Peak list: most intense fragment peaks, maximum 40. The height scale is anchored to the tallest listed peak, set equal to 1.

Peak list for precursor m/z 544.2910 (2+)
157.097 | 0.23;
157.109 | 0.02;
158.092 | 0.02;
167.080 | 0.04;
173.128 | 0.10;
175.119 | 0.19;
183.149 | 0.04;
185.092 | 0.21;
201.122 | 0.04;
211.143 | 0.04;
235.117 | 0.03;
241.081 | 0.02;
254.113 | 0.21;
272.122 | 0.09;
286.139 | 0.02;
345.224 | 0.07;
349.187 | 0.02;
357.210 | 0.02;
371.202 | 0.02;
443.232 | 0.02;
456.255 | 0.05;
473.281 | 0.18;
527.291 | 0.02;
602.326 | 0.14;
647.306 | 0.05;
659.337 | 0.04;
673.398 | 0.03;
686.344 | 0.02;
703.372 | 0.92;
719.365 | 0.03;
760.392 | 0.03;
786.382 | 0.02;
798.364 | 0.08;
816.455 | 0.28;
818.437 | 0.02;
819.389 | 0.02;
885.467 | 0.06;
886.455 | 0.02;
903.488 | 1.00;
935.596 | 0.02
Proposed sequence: SPSITEQGLR
Match probability: 0.80
Other possibilities: SPSLTEQGLR, 0.20
Neutral mass: 1086.567 Da
Peak assignments, taking the likeliest candidate: 903.49: y8+, 703.37: y6+, 816.46: y7+, 157.10: a2+, 254.11: b3-H2O+, 185.09: b2+, 175.12: y1+, 473.28: y4+, 602.33: y5+, 173.13: SI-CO internal, 272.12: b3+, 345.22: y3+, 456.26: y4-NH3+, 201.12: SI internal, 167.08: b2-H2O+, 158.09: y1-NH3+, 686.34: y6-NH3+, 886.46: y8-NH3+, 157.11: y1-H2O+

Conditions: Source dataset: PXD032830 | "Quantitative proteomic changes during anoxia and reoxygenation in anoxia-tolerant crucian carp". The digest was prepared with trypsin. Mass spectrometer: Q Exactive.